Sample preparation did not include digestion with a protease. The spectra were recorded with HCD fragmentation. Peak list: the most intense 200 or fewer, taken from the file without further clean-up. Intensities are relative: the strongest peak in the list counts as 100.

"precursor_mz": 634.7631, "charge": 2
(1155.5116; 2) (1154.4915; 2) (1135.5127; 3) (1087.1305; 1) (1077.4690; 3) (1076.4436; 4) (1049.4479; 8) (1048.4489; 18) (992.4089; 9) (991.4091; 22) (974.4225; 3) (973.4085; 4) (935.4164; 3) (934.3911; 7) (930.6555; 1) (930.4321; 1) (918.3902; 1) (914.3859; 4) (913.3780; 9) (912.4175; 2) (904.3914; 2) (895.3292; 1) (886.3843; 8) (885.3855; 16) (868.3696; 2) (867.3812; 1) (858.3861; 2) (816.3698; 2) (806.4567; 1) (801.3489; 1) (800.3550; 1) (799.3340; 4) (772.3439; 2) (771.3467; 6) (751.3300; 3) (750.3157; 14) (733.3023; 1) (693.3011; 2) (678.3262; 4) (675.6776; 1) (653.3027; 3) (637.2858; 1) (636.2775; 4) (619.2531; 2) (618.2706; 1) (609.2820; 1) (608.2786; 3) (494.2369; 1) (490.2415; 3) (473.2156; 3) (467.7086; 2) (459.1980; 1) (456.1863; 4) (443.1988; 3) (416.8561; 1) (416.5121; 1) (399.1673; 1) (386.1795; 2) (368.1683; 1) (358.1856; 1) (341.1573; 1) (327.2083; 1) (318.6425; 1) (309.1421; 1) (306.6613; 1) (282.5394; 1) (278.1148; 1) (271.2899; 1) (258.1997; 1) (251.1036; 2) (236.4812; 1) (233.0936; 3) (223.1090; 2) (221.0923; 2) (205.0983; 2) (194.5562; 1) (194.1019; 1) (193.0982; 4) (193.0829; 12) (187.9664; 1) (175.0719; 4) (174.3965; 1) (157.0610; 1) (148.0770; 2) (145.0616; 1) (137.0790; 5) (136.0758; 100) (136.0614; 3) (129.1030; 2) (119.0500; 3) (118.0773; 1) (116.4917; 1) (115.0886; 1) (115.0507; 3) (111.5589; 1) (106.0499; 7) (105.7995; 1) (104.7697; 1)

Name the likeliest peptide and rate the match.
- GGYGGSRDYYSS: 99%

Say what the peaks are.
y1 +S (106.05) | y2 +S (193.08) | y8 (934.39) | y9 +G (991.41) | y10 +Y (1154.49) | b2 +GG (115.05) | b3 +Y (278.11) | b8 (750.32) | b9 +Y (913.38) | b10 +Y (1076.44) | y2-H2O (175.07) | y9-H2O (973.41) | b7-NH3 (618.27) | b7-H2O^2 (309.14) | b8-NH3 (733.30) | a9 (885.39) | a10 (1048.45) | internal-GS (145.06) | internal-GY-CO (193.10) | internal-GY (221.09) | internal-YS-CO (223.11) | internal-YS-H2O (233.09) | internal-YS (251.10) | internal-GGSR (358.19) | Y immonium (136.08) | Y immonium isotope (137.08) | internal-GY-CO isotope (194.10) | a9 isotope (886.38) | b9 isotope (914.39) | y9 isotope (992.41) | a10 isotope (1049.45)